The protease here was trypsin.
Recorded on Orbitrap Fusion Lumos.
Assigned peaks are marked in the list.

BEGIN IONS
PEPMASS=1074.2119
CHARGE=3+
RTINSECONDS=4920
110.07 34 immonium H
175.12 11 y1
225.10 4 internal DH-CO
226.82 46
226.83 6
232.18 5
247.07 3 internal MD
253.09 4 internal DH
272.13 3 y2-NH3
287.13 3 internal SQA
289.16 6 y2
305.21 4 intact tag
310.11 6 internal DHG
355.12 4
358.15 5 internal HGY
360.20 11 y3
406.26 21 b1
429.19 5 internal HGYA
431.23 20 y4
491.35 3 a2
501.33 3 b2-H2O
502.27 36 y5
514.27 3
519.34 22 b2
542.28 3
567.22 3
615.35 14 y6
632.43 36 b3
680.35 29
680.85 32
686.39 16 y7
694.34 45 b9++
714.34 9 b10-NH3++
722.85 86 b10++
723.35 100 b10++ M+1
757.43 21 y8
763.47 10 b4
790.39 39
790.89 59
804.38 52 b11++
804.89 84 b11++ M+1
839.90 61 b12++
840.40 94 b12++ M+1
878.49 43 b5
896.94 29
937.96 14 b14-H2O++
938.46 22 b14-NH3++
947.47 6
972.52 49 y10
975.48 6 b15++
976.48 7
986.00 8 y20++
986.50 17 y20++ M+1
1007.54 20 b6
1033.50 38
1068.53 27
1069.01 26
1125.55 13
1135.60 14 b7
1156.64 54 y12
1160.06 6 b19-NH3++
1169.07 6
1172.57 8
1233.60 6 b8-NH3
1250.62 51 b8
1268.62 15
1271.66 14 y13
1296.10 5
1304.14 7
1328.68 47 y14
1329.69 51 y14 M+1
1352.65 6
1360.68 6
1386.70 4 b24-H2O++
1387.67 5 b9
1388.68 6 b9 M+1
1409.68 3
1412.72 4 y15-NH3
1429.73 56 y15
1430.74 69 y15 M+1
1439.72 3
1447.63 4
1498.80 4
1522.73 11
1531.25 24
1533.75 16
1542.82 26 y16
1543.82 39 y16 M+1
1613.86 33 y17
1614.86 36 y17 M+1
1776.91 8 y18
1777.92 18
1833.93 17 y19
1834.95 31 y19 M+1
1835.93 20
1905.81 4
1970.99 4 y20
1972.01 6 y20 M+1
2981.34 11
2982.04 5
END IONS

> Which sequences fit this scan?
[+304.2071]-TLLMDEQDHGYALTGDALSQAAIAAANR
P(correct): 99%

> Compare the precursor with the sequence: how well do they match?
From the calculated m/z, 1074.2124, an error of -0.5 ppm follows.

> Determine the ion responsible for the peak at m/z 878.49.
m/z 878.49 is labelled b5, which refers to the first 5 residues (TLLMD), charge 1+.